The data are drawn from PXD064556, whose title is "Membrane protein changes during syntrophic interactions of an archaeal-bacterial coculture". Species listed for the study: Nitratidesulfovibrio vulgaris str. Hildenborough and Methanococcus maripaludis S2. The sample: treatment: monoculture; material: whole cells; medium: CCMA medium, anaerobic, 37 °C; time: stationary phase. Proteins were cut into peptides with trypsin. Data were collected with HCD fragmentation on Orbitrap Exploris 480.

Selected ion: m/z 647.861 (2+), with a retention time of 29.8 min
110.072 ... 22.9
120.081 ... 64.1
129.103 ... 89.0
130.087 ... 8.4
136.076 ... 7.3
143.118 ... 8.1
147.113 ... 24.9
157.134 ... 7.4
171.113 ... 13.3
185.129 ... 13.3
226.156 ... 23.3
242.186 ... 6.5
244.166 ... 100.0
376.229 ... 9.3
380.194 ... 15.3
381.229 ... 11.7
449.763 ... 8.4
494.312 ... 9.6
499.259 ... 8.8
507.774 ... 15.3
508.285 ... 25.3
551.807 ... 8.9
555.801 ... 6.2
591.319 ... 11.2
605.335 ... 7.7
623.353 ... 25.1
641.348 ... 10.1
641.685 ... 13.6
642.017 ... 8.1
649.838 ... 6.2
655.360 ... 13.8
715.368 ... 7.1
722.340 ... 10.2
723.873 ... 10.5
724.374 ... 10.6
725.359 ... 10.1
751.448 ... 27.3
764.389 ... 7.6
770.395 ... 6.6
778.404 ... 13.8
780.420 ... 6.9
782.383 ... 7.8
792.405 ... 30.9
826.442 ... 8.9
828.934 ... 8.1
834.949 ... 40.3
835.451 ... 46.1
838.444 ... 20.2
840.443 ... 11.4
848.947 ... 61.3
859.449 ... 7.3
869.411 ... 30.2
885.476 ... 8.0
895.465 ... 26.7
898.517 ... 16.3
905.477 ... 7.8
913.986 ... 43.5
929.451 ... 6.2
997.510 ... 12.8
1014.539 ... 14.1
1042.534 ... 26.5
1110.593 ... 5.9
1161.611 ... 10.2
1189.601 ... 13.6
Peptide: IALKFLMDESK
Confidence: 0.99
PTMs: none; Calculated mass: 1293.7003 Da; Source protein: S-layer protein (slp, Q6M088); Protein positions: 448-458; Species: Methanococcus maripaludis; Precursor neutral mass: 1293.707 Da
Fragment ions:
110.072 ... 22.9 <unassigned>
120.081 ... 64.1 <imm(F)>
129.103 ... 89.0 <y1-H2O>
130.087 ... 8.4 <y1-NH3>
136.076 ... 7.3 <unassigned>
143.118 ... 8.1 <unassigned>
147.113 ... 24.9 <y1>
157.134 ... 7.4 <a2>
171.113 ... 13.3 <unassigned>
185.129 ... 13.3 <b2>
226.156 ... 23.3 <unassigned>
242.186 ... 6.5 <unassigned>
244.166 ... 100.0 <unassigned>
376.229 ... 9.3 <unassigned>
380.194 ... 15.3 <unassigned>
381.229 ... 11.7 <unassigned>
449.763 ... 8.4 <unassigned>
494.312 ... 9.6 <unassigned>
499.259 ... 8.8 <y8²⁺>
507.774 ... 15.3 <unassigned>
508.285 ... 25.3 <unassigned>
551.807 ... 8.9 <unassigned>
555.801 ... 6.2 <y9²⁺>
591.319 ... 11.2 <y10²⁺>
605.335 ... 7.7 <unassigned>
623.353 ... 25.1 <unassigned>
641.348 ... 10.1 <unassigned>
641.685 ... 13.6 <unassigned>
642.017 ... 8.1 <unassigned>
649.838 ... 6.2 <unassigned>
655.360 ... 13.8 <unassigned>
715.368 ... 7.1 <unassigned>
722.340 ... 10.2 <y6>
723.873 ... 10.5 <unassigned>
724.374 ... 10.6 <unassigned>
725.359 ... 10.1 <unassigned>
751.448 ... 27.3 <unassigned>
764.389 ... 7.6 <unassigned>
770.395 ... 6.6 <unassigned>
778.404 ... 13.8 <unassigned>
780.420 ... 6.9 <unassigned>
782.383 ... 7.8 <unassigned>
792.405 ... 30.9 <unassigned>
826.442 ... 8.9 <unassigned>
828.934 ... 8.1 <unassigned>
834.949 ... 40.3 <unassigned>
835.451 ... 46.1 <unassigned>
838.444 ... 20.2 <unassigned>
840.443 ... 11.4 <unassigned>
848.947 ... 61.3 <unassigned>
859.449 ... 7.3 <unassigned>
869.411 ... 30.2 <y7>
885.476 ... 8.0 <unassigned>
895.465 ... 26.7 <unassigned>
898.517 ... 16.3 <unassigned>
905.477 ... 7.8 <unassigned>
913.986 ... 43.5 <unassigned>
929.451 ... 6.2 <unassigned>
997.510 ... 12.8 <y8>
1014.539 ... 14.1 <unassigned>
1042.534 ... 26.5 <unassigned>
1110.593 ... 5.9 <y9>
1161.611 ... 10.2 <unassigned>
1189.601 ... 13.6 <unassigned>